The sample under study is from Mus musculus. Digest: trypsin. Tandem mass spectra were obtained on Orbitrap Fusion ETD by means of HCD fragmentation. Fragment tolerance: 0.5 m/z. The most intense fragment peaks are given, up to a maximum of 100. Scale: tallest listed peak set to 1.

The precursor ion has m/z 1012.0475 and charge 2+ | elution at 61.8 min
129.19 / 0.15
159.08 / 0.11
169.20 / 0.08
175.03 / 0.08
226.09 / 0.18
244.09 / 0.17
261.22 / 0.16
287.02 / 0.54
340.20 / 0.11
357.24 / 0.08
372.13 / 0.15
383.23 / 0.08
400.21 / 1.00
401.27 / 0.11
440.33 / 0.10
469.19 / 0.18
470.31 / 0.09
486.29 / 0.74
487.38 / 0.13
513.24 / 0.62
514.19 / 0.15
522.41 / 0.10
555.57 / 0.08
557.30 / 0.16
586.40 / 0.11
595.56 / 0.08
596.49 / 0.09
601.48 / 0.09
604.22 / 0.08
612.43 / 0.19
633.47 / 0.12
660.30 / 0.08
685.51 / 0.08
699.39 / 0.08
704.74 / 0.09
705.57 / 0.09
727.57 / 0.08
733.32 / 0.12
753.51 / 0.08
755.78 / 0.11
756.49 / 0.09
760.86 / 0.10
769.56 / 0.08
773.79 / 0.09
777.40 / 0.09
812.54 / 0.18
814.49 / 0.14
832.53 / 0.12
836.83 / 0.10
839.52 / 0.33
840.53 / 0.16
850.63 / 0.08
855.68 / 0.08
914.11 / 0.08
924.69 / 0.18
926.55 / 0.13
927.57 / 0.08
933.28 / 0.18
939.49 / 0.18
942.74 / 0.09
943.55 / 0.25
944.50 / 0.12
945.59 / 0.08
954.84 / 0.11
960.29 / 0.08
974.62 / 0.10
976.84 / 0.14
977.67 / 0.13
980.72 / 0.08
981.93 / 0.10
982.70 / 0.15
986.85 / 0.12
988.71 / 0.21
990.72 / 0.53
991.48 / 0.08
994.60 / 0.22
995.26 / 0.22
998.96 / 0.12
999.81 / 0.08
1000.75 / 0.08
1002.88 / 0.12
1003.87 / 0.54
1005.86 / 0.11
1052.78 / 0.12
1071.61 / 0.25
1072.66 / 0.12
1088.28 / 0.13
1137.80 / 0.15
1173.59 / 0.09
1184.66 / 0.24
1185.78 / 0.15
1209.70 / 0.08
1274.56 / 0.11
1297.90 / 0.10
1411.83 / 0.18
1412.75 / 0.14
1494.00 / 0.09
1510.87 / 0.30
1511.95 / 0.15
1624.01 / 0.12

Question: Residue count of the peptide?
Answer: Residue count: 17.

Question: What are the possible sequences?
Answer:
- (+43.01)-DQLIVNLLKEEQAPQNK (90%)

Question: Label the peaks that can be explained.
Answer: y(1)-H2O 129.19, b(1) 159.08, y(2) 261.22, b(2) 287.02, b(3)-NH3 383.23, b(3) 400.21, b(3) 13C 401.27, y(4) 486.29, y(4) 13C 487.38, b(4) 513.24, b(4) 13C 514.19, y(5) 557.30, b(5) 612.43, y(6) 685.51, y(14)++ 812.54, y(7) 814.49, b(7) 839.52, b(7) 13C 840.53, y(16)++ 933.28, y(8) 943.55, y(8) 13C 944.50, y(9) 1071.61, y(9) 13C 1072.66, y(10) 1184.66, y(10) 13C 1185.78, b(10) 1209.70, y(11) 1297.90, y(12) 1411.83, y(12) 13C 1412.75, y(13) 1510.87, y(13) 13C 1511.95, y(14) 1624.01

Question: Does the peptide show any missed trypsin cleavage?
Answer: Yes: after K9 (1 in all).